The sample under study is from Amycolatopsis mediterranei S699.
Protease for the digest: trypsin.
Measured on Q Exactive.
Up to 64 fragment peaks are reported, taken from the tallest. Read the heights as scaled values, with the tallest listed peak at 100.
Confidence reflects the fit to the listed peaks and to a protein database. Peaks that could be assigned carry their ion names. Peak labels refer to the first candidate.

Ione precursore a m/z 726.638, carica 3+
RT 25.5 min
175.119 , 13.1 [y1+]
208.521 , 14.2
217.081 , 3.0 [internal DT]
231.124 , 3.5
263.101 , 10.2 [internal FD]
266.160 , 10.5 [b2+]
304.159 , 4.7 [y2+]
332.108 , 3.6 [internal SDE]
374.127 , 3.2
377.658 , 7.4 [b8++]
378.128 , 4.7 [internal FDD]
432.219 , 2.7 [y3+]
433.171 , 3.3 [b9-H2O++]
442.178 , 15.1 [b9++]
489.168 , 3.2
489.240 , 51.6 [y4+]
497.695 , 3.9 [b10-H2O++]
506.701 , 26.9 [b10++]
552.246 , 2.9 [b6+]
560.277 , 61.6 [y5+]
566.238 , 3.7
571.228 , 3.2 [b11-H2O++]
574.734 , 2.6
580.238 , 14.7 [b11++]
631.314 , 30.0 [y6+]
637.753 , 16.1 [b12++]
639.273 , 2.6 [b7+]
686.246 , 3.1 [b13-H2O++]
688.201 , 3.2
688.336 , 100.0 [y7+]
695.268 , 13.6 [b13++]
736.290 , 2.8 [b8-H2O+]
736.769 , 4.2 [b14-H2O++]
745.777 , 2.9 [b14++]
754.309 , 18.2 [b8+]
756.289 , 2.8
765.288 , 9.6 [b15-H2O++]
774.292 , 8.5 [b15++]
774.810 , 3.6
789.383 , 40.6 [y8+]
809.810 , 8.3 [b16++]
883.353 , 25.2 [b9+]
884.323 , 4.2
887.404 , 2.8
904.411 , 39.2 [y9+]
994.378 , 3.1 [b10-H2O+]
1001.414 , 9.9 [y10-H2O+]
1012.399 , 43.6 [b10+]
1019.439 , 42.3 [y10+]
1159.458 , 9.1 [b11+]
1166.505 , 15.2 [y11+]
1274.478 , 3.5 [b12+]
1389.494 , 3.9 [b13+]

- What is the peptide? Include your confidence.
  KHGGGDSDEEFDDTGAAGQER, 0.99

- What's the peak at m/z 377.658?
  You are looking at b8++ at m/z 377.658, which corresponds to the first 8 residues (KHGGGDSD), charge 2+.